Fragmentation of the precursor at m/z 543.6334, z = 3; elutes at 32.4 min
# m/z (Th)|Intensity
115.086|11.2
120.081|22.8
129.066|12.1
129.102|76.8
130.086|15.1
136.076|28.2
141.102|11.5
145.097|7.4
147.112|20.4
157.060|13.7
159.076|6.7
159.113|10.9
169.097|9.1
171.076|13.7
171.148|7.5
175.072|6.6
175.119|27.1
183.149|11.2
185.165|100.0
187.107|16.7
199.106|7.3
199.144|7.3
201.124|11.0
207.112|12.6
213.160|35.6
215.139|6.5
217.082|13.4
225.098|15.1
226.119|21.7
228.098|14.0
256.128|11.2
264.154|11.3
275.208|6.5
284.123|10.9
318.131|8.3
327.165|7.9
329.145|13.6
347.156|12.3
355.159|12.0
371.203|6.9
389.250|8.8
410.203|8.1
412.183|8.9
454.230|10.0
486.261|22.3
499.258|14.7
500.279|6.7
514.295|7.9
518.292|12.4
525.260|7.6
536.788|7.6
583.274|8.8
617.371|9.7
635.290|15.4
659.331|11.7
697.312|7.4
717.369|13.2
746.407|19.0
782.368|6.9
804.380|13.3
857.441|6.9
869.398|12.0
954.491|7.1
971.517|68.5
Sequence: LVVSSATPQEVENKK
Conf.: 99%
Molecular formula: C70H121N19O25
Calculated mass: 1627.8781 Da
Mass error: +0.2 ppm
Backbone bonds with an ion: 9 of 14
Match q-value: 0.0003
Protein's organism: Arabidopsis thaliana
Residues whose order the peaks leave open: L1-V2, S4-A6, P8-Q9, E10-V11
Fragment assignments: 147.112 [y1], 275.208 [y2], 389.250 [y3], 518.292 [y4], 746.407 [y6], 971.517 [y8], 486.261 [y8^2], 536.788 [y9^2], 659.331 [y12^2], 213.160 [b2], 129.102 [y1-18], 130.086 [y1-17], 500.279 [y4-18], 857.441 [y7-17], 954.491 [y8-17], 185.165 [a2], 327.165 [internal-TPQ], 347.156 [internal-SSAT], 355.159 [internal-PQE], 454.230 [internal-PQEV], 583.274 [internal-PQEVE], 697.312 [internal-PQEVEN]

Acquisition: Enzyme: trypsin. Acquired on Q Exactive with HCD.